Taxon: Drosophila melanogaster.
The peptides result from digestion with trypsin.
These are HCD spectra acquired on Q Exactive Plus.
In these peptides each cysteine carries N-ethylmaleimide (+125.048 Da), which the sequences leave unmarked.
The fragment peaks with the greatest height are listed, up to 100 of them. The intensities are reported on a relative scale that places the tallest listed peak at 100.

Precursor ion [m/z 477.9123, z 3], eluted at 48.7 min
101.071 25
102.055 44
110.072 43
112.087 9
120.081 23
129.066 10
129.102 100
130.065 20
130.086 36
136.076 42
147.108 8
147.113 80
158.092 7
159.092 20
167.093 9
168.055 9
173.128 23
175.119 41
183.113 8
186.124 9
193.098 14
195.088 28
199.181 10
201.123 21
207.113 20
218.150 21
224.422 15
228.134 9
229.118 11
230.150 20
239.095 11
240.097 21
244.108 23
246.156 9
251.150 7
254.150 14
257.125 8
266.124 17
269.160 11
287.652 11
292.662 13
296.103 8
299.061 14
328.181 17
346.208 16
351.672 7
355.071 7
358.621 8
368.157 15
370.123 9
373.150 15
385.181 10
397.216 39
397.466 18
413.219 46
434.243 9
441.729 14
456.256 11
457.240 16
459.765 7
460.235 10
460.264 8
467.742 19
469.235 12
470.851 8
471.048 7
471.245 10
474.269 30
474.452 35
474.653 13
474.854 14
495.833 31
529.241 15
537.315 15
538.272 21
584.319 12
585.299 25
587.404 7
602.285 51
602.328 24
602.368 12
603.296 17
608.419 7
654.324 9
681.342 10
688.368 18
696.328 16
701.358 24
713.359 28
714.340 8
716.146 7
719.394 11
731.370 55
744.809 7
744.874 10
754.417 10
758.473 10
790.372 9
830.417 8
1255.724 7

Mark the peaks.
101.07 (imm(Q)), 102.06 (imm(E)), 129.10 (y1-H2O), 130.09 (y1-NH3), 147.11 (y1), 159.09 (imm(W)), 201.12 (y2-NH3), 218.15 (y2), 230.15 (b2), 269.16 (b3-H2O), 346.21 (y3), 373.15 (int. GWE), 385.18 (int. QQQ), 456.26 (y4-H2O), 457.24 (y4-NH3), 471.25 (y8-H2O++), 474.27 (y4), 585.30 (y5-NH3), 602.29 (b5), 602.33 (y5), 701.36 (b6), 713.36 (y6-H2O), 714.34 (y6-NH3), 731.37 (y6), 830.42 (b7)

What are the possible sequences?
TKGWEVEQQQAK
Confidence: 0.99

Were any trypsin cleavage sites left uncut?
The number of missed sites is 1: after K2.

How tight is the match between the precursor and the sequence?
That is an error of -0.2 ppm, since the calculated m/z is 477.9124.

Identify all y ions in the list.
y1, y2, y3, y4, y5 and y6.

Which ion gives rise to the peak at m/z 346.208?
m/z 346.208 represents y3, namely the last 3 residues (QAK), charge 1+.